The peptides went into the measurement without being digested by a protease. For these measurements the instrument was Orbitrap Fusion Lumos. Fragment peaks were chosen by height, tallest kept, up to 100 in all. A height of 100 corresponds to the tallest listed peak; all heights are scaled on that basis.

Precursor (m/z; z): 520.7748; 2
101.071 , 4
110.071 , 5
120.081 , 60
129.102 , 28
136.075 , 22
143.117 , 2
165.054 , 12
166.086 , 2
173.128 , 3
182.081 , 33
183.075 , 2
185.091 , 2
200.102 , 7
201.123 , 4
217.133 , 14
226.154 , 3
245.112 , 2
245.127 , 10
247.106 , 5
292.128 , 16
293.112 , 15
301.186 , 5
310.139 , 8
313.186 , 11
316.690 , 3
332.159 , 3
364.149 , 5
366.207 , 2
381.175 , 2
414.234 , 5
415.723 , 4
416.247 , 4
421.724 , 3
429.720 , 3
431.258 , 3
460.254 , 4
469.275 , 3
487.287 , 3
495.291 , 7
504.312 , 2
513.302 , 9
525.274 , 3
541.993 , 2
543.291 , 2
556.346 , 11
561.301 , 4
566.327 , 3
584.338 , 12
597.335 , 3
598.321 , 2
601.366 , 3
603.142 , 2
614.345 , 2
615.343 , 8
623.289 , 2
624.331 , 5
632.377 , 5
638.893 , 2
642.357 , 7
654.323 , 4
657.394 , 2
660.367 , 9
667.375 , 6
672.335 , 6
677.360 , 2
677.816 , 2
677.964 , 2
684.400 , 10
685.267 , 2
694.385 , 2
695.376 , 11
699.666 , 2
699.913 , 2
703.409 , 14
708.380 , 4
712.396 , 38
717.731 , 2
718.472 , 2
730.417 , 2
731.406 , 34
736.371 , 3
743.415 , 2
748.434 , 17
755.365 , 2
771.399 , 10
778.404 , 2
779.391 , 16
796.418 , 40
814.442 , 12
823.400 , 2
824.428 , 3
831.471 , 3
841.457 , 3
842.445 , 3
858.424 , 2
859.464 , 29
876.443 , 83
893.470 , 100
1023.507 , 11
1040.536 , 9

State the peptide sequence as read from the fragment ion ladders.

Since the precursor at m/z 520.7748 has charge 2+, its neutral mass is 1039.535 Da.

y-ion series, C-terminus onward, starting at 19.018 (water plus a proton):
y1 182.081: +163.063 = Y
y2 310.139: +128.058 = Q
y3 381.175: +71.036 = A
y? 796.418: +415.243 = unidentified residues
y? 893.470: +97.052 = P
From the end of the y ladder to the whole peptide (MH+): 147.07 = F

With a proton (1.007) as the starting point, the b ladder from the N-terminus reads:
b2 245.127: +244.120 = maybe F + P, or L/I + M; order not shown
b3 332.159: +87.032 = S
b4 460.254: +128.095 = K
b5 561.301: +101.047 = T
b6 660.367: +99.066 = V
b7 731.406: +71.039 = A
b8 859.464: +128.058 = Q
Last b ion to MH+ minus water: 163.07 = Y

Sequence matched: FPSKTVAQY (theoretical mass 1039.534 Da).

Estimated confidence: very high
Assignments: y1 at 182.081; y2 at 310.139; y3 at 381.175; y7 at 796.418; y8 at 893.470; b2 at 245.127; b3 at 332.159; b4 at 460.254; b5 at 561.301; b6 at 660.367; b7 at 731.406; b7++ at 366.207; b8 at 859.464; y2-H2O at 292.128; y2-NH3 at 293.112; y3-NH3 at 364.149; y7-H2O at 778.404; y7-NH3 at 779.391; y8-NH3 at 876.443; b5-H2O at 543.291; b6-H2O at 642.357; b8-H2O at 841.457; b8-NH3 at 842.445; b8-NH3++ at 421.724; a2 at 217.133; a6 at 632.377; a7 at 703.409; a8 at 831.471; p at 1040.536; int TV-CO at 173.128; int PS at 185.091; int AQ at 200.102; int TV at 201.123; int PSK at 313.186; int PSKT at 414.234; int SKTV at 416.247; int PSKTV at 513.302; int PSKTVA at 584.338; immonium Q at 101.071; immonium F at 120.081; immonium Y at 136.075